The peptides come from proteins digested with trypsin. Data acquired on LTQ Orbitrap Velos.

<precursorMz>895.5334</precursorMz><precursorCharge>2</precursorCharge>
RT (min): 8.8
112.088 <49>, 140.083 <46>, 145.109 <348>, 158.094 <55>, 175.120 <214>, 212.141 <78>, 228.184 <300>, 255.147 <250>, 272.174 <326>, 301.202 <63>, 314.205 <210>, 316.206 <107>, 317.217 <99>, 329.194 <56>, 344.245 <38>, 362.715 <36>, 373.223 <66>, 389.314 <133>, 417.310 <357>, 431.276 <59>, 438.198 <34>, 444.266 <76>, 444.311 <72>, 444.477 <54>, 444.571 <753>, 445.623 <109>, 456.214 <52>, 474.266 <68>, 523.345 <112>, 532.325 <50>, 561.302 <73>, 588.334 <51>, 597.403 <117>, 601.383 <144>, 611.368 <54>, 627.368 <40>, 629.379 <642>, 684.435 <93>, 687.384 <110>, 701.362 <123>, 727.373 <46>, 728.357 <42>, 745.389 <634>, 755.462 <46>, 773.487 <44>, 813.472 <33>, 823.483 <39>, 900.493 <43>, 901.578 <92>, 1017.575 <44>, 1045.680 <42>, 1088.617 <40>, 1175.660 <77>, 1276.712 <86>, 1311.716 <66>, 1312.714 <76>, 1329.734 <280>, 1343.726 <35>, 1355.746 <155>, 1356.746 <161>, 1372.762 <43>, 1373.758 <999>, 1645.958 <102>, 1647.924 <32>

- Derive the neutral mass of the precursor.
  With 1.00728 as the proton mass, (m/z − 1.00728) × 2 = 1789.052 Da.

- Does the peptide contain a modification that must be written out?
  Yes. Mods: an iTRAQ 4-plex tag on the N-terminus, an iTRAQ 4-plex tag on K1 and an iTRAQ 4-plex tag on K6.

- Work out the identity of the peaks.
  175.120 -> y1 | 272.174 -> y2 | 373.223 -> y3 | 474.266 -> y4 | 561.302 -> y5 | 745.389 -> y7 | 1088.617 -> y9 | 1175.660 -> y10 | 588.334 -> y10 2+ | 1276.712 -> y11 | 1373.758 -> y12 | 687.384 -> y12 2+ | 417.310 -> b1 | 773.487 -> b5 | 1045.680 -> b6 | 523.345 -> b6 2+ | 158.094 -> y1-NH3 | 255.147 -> y2-NH3 | 727.373 -> y7-H2O | 728.357 -> y7-NH3 | 1355.746 -> y12-H2O | 1356.746 -> y12-NH3 | 597.403 -> b3-H2O | 684.435 -> b4-H2O | 755.462 -> b5-H2O | 389.314 -> a1 | 344.245 -> internal-AK(itraq4) | 431.276 -> internal-SAK(itraq4) | 532.325 -> internal-TSAK(itraq4) | 629.379 -> internal-PTSAK(itraq4) | 112.088 -> imm. R-NH3 | 145.109 -> intact tag

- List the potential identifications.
  (itraq4)-K(itraq4)PTSAK(itraq4)PSSTTPR [0.99]

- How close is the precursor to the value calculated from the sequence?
  Expected m/z 895.5284; deviation +5.5 ppm.

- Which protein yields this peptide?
  Microtubule-associated protein 4 (MAP4, P27816), residues 907 to 919.